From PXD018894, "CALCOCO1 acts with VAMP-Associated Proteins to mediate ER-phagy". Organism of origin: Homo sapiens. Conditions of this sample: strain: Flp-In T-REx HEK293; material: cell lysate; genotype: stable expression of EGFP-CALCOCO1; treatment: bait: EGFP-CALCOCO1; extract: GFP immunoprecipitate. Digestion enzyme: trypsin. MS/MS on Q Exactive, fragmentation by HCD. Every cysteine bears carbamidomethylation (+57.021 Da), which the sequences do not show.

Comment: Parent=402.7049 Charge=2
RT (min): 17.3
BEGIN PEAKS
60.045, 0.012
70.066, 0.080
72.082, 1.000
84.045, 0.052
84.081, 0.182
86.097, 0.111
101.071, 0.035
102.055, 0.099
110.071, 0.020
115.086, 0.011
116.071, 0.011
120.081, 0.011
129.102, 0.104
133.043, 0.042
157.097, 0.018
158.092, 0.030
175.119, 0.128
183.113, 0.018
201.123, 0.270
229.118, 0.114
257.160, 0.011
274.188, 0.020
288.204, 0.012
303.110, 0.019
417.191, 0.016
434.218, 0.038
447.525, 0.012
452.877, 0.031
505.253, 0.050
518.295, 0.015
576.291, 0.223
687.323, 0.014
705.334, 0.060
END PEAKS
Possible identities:
  VEAACVR	0.99
PTMs: only the fixed ones; Elemental formula: C32H57N11O11S; Share of listed intensity explained: 76%; Source protein: Calcium-binding and coiled-coil domain-containing protein 1 (CALCOCO1, Q9P1Z2); Protein positions: 53-59; Precursor neutral mass: 803.395 Da; Residues the ladder does not order: none
Identified fragments: 175.119 y1, 274.188 y2, 434.218 y3, 505.253 y4, 576.291 y5, 705.334 y6, 229.118 b2, 158.092 y1-NH3, 257.160 y2-NH3, 417.191 y3-NH3, 687.323 y6-H2O, 201.123 a2, 303.110 int. AAC, 72.082 immonium V, 84.045 immonium E-H2O, 102.055 immonium E, 133.043 immonium C(cam)